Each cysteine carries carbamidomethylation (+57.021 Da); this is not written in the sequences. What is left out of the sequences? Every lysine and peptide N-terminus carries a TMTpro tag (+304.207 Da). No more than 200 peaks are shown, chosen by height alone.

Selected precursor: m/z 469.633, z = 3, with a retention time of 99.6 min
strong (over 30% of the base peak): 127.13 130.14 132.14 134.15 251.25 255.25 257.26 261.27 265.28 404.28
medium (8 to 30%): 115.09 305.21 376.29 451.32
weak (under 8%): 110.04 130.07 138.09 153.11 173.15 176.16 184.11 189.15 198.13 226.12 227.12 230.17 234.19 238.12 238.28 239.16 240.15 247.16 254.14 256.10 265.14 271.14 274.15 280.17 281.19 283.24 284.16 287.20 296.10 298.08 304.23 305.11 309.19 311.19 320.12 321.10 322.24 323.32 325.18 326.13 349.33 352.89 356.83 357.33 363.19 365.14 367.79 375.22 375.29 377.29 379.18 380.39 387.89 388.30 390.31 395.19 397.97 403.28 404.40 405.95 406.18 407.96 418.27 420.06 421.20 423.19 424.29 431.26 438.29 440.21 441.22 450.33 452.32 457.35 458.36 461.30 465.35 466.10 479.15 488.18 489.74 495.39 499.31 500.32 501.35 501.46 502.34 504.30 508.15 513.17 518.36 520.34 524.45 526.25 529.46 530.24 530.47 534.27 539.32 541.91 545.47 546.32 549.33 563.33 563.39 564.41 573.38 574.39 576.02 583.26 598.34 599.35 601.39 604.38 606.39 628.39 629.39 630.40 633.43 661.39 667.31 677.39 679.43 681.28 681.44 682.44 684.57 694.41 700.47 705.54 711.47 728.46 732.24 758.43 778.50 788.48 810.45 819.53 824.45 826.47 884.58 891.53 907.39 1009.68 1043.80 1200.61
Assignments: {"451.32": "y1 +K", "564.41": "y2 +I", "679.43": "y3 +D", "778.50": "y4 +V", "404.28": "b1 +V", "629.39": "b3 +PQ", "728.46": "b4 +V", "826.47": "b5-NH3", "376.29": "a1", "601.39": "a3", "700.47": "a4", "305.21": "whole tag", "127.13": "reporter ion", "130.14": "reporter ion", "132.14": "reporter ion", "134.15": "reporter ion", "452.32": "y1 M+1", "630.40": "b3 M+1"}
Suggested sequence: VPQVDIK (prob. 95%)
Formula: C52[13C]14H113N11[15N]4O17
Calculated monoisotopic mass: 1405.8790 Da
Explained intensity: 42%
Bond coverage: 5 of 6
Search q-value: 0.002
Protein's organism: Cricetulus griseus
Precursor neutral mass: 1405.877 Da

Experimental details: Biological source: Cricetulus griseus. The digestion used trypsin. The mass spectrometer was timsTOF Pro.